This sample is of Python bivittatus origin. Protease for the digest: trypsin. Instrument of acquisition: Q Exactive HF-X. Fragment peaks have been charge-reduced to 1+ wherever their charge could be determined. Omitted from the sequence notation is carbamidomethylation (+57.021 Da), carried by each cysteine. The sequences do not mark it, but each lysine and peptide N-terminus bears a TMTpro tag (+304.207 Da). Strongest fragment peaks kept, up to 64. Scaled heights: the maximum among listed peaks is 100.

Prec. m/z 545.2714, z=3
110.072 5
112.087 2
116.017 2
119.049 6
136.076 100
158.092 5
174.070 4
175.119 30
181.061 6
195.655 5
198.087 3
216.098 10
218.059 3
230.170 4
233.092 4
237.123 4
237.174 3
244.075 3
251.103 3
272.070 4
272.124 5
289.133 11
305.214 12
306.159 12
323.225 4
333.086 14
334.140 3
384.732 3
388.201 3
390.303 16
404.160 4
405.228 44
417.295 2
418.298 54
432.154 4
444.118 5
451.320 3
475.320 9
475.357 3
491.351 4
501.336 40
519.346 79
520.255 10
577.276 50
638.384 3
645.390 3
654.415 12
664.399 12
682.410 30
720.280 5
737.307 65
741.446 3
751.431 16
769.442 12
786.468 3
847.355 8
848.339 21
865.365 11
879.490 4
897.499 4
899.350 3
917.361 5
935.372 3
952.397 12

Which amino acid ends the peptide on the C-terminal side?
Arginine, written R.

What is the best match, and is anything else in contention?
#1 ITYSQCGDVMR, very high, 99%

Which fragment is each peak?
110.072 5 unknown
112.087 2 imm(R-NH3)
116.017 2 unknown
119.049 6 unknown
136.076 100 imm(Y)
158.092 5 y(1)-NH3
174.070 4 unknown
175.119 30 y(1)
181.061 6 unknown
195.655 5 unknown
198.087 3 SQ-H2O internal
216.098 10 SQ internal
218.059 3 CG internal
230.170 4 unknown
233.092 4 YS-H2O internal
237.123 4 unknown
237.174 3 unknown
244.075 3 unknown
251.103 3 YS internal
272.070 4 unknown
272.124 5 GDV internal
289.133 11 y(2)-NH3
305.214 12 whole tag
306.159 12 y(2)
323.225 4 unknown
333.086 14 CGD internal
334.140 3 unknown
384.732 3 unknown
388.201 3 y(3)-NH3
390.303 16 a(1)
404.160 4 unknown
405.228 44 y(3)
417.295 2 unknown
418.298 54 b(1)
432.154 4 CGDV internal
444.118 5 unknown
451.320 3 unknown
475.320 9 unknown
475.357 3 unknown
491.351 4 a(2)
501.336 40 b(2)-H2O
519.346 79 b(2)
520.255 10 y(4)
577.276 50 y(5)
638.384 3 unknown
645.390 3 unknown
654.415 12 a(3)
664.399 12 b(3)-H2O
682.410 30 b(3)
720.280 5 y(6)-NH3
737.307 65 y(6)
741.446 3 a(4)
751.431 16 b(4)-H2O
769.442 12 b(4)
786.468 3 unknown
847.355 8 y(7)-H2O
848.339 21 y(7)-NH3
865.365 11 y(7)
879.490 4 b(5)-H2O
897.499 4 b(5)
899.350 3 unknown
917.361 5 unknown
935.372 3 y(8)-NH3
952.397 12 y(8)

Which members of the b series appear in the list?
b1, b2, b3, b4 and b5.